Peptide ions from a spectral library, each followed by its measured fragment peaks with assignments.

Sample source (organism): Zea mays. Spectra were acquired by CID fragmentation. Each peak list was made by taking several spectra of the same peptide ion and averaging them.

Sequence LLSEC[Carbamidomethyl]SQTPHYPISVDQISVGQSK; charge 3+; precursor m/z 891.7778
mz 227.171 intens 292 b(2),
mz 314.203 intens 178 b(3),
mz 376.217 intens 369,
mz 475.285 intens 289,
mz 603.272 intens 311 b(5),
mz 605.317 intens 456 y(6),
mz 658.791 intens 290 b(11) 2+,
mz 679.355 intens 313 y(13) 2+,
mz 718.401 intens 228 y(7),
mz 763.858 intens 289 b(13) 2+,
mz 807.381 intens 201 b(14) 2+,
mz 816.377 intens 464 y(22) 3+,
mz 818.364 intens 203 b(7),
mz 846.455 intens 283 y(8),
mz 854.410 intens 235,
mz 857.914 intens 189,
mz 858.056 intens 208,
mz 877.943 intens 444 y(16) 2+,
mz 885.762 intens 384 parent-H2O 3+,
mz 928.465 intens 259 y(17) 2+,
mz 928.968 intens 378 y(17) 2+ iso1,
mz 961.486 intens 294 y(9),
mz 992.493 intens 295 y(18) 2+,
mz 1035.491 intens 153,
mz 1036.012 intens 333 y(19) 2+,
mz 1060.462 intens 233,
mz 1099.064 intens 450,
mz 1116.030 intens 278 y(20) 2+,
mz 1147.574 intens 205 y(11),
mz 1148.593 intens 160 y(11) iso1,
mz 1180.551 intens 326 y(21) 2+,
mz 1224.063 intens 999 y(22) 2+
Estimated confidence: 99%

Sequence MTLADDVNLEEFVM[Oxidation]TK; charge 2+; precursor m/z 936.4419
mz 234.103 intens 275,
mz 300.152 intens 244 internal LAD,
mz 417.208 intens 427 b(4),
mz 471.725 intens 333,
mz 486.247 intens 657,
mz 488.260 intens 311,
mz 494.253 intens 580 y(4),
mz 504.226 intens 261,
mz 531.193 intens 233,
mz 531.226 intens 288,
mz 531.770 intens 421,
mz 543.283 intens 250,
mz 587.211 intens 241,
mz 641.322 intens 235 y(5),
mz 642.336 intens 331,
mz 645.304 intens 253,
mz 647.257 intens 833 b(6),
mz 671.354 intens 344,
mz 712.826 intens 242,
mz 728.316 intens 371 y(12) 2+,
mz 733.382 intens 288,
mz 733.848 intens 375,
mz 746.335 intens 841 b(7),
mz 763.342 intens 383,
mz 770.363 intens 999 y(6),
mz 788.350 intens 413,
mz 789.373 intens 327,
mz 790.364 intens 252,
mz 817.397 intens 300,
mz 818.884 intens 513,
mz 820.382 intens 693 y(14) 2+,
mz 821.884 intens 250,
mz 831.350 intens 244,
mz 843.331 intens 436 b(8)-NH3,
mz 850.363 intens 353,
mz 859.423 intens 297,
mz 871.662 intens 264,
mz 871.909 intens 250,
mz 893.399 intens 233,
mz 899.402 intens 303 y(7),
mz 900.411 intens 352,
mz 906.277 intens 252,
mz 926.536 intens 253,
mz 927.936 intens 511,
mz 927.969 intens 471,
mz 963.479 intens 335,
mz 998.783 intens 230,
mz 999.147 intens 317,
mz 999.457 intens 358,
mz 1001.418 intens 371,
mz 1009.560 intens 360,
mz 1012.496 intens 261 y(8),
mz 1062.519 intens 238 y(9)-CH4SO,
mz 1083.501 intens 233,
mz 1084.489 intens 236 b(10)-H2O,
mz 1126.534 intens 443 y(9),
mz 1131.571 intens 281,
mz 1137.514 intens 452,
mz 1155.527 intens 283,
mz 1161.545 intens 399,
mz 1189.567 intens 510,
mz 1203.030 intens 428,
mz 1225.596 intens 250 y(10),
mz 1340.617 intens 272 y(11)
Estimated confidence: 99%